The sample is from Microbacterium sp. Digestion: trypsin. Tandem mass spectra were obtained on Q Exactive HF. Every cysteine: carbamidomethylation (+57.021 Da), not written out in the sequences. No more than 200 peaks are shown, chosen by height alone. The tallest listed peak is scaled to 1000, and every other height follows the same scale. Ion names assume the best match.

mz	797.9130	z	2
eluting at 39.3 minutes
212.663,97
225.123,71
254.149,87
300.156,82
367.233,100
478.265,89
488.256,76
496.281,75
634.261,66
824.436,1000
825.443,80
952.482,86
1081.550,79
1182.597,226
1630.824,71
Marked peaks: [(488.256, "y5"), (824.436, "y9"), (952.482, "y10"), (1081.550, "y11"), (1182.597, "y12"), (300.156, "b3"), (225.123, "b2-H2O"), (496.281, "b5-H2O"), (825.443, "y9 iso1")]
Match: ELGLTEQPPAAGGAQR
Posterior probability: 90%
Chemical formula: C67H111N21O24; Calculated mass: 1593.8111 Da; Precursor error: +0.2 ppm; Bonds covered: 6 of 15; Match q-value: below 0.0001